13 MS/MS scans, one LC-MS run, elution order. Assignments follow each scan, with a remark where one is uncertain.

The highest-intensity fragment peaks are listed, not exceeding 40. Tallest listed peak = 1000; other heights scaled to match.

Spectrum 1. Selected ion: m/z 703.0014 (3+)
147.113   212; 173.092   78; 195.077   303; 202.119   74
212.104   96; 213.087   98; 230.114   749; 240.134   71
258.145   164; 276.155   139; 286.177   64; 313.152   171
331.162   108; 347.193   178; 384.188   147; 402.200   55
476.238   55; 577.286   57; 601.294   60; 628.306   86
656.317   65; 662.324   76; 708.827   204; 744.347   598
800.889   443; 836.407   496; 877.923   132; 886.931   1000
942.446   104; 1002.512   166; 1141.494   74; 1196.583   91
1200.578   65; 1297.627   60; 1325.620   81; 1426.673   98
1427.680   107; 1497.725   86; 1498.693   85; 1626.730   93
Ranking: unidentified

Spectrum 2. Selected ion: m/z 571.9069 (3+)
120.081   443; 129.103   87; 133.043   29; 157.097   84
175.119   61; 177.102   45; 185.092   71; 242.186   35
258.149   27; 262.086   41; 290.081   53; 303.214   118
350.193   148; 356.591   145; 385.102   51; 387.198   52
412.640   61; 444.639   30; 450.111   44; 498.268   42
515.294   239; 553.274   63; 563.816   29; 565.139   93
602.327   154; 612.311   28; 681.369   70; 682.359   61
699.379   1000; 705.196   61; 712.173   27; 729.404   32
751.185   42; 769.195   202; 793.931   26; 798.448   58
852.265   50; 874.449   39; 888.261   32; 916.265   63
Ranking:
  C(+57.02)EC(+57.02)DM(+15.99)GFVPSPDRK 0.99
Chemical formula: C69H108N20O25S3
Peak labels: 303.21 (y2), 515.29 (y4), 258.15 (y4²⁺), 602.33 (y5), 699.38 (y6), 350.19 (y6²⁺), 798.45 (y7), 290.08 (b2), 450.11 (b3), 565.14 (b4), 712.17 (b5), 769.20 (b6), 916.27 (b7), 129.10 (y1-H2O), 498.27 (y4-NH3), 681.37 (y6-H2O), 705.20 (b6-CH4SO), 751.19 (b6-H2O), 852.27 (b7-CH4SO), 133.04 (a1), 262.09 (a2), 157.10 (int(PS-CO)), 185.09 (int(PS)), 553.27 (int(PSPDR)), 120.08 (imm. F)

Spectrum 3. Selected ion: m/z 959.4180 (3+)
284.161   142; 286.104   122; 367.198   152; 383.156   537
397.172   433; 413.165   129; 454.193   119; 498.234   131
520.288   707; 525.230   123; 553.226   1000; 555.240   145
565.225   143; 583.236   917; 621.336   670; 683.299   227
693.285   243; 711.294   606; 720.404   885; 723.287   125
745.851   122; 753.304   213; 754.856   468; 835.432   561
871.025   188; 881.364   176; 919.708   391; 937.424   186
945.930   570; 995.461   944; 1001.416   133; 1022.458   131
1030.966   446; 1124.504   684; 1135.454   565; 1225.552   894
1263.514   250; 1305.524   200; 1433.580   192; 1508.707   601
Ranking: no confident match

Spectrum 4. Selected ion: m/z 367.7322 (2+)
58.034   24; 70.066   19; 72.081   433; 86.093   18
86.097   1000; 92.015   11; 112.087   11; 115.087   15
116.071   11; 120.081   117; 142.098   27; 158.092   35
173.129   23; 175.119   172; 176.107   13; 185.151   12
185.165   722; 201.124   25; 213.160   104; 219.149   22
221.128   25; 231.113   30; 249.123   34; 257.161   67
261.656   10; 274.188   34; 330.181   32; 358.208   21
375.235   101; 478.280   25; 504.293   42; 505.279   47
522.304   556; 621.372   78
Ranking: no confident match

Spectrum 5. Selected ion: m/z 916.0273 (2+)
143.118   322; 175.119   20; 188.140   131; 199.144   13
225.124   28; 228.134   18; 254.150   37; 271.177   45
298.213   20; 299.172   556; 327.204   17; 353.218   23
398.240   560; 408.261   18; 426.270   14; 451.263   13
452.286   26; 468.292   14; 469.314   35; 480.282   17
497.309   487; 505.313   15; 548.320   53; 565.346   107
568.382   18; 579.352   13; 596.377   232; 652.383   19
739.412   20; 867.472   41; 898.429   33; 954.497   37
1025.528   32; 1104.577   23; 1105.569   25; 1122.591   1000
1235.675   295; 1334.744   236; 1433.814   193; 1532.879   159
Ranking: no reliable match

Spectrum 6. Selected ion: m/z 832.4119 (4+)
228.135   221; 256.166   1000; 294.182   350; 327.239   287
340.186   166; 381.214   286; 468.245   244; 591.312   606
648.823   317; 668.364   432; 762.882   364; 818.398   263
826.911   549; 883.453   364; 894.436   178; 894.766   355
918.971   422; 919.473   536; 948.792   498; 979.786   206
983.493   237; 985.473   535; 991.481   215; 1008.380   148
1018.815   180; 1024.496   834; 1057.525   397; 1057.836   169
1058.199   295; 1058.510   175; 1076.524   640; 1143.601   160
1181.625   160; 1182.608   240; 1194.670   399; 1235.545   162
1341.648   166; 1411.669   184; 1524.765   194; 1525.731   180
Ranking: no confident match

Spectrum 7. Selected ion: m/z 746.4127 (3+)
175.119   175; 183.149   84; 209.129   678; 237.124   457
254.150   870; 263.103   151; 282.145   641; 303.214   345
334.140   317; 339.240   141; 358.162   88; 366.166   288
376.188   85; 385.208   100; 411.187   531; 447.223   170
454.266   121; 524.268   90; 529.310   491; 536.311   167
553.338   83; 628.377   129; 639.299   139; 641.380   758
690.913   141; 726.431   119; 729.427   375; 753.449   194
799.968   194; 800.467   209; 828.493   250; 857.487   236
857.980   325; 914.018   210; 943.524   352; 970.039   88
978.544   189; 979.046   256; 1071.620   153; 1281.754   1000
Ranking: none found

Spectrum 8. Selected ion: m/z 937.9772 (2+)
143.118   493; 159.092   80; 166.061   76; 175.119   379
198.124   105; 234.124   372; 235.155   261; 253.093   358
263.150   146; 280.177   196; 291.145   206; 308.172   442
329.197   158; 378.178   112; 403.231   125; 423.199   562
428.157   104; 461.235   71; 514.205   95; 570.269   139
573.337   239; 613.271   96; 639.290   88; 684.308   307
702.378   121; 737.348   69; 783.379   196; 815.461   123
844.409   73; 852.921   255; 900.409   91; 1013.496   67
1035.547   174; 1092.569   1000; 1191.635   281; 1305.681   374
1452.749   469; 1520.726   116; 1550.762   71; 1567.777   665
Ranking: unidentified

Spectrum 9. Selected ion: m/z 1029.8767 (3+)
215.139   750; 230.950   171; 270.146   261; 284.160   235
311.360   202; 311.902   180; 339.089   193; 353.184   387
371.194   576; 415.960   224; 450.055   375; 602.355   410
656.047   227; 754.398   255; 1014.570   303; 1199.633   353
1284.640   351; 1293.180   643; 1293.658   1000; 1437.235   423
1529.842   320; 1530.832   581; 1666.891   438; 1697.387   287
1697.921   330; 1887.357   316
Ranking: no peptide assigned

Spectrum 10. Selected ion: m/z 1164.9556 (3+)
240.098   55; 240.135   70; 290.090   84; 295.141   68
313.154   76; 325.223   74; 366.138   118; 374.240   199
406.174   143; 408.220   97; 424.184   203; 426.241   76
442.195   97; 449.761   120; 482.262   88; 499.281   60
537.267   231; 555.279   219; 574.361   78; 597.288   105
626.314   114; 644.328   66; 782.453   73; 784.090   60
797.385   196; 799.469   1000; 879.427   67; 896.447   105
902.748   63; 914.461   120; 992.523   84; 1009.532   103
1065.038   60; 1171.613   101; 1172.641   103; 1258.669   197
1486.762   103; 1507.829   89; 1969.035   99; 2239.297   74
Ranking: no reliable match

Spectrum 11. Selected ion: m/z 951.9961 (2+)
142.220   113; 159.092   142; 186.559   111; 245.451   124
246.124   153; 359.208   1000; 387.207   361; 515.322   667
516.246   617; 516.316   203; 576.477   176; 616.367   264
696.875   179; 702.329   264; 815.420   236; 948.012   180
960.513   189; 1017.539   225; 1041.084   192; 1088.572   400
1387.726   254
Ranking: not identified

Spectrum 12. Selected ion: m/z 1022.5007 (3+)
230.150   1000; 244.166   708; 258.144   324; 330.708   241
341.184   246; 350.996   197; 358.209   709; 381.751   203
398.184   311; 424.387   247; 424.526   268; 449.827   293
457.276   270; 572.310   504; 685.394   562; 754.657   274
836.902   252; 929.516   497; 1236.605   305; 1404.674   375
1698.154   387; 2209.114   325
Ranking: none found

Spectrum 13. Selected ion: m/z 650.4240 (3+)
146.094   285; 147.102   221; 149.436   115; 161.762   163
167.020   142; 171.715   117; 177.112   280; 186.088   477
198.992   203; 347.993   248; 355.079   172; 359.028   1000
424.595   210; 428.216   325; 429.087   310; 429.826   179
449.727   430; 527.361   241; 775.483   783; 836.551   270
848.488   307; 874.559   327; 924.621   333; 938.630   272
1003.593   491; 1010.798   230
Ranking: no confident match

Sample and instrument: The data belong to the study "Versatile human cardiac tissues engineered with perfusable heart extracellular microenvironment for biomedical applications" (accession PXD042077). The sample derives from Sus scrofa domesticus. Recorded for this sample: material: decellularized heart extracellular matrix hydrogel. Digestion enzyme: trypsin. Spectra were recorded on Q Exactive HF using HCD fragmentation.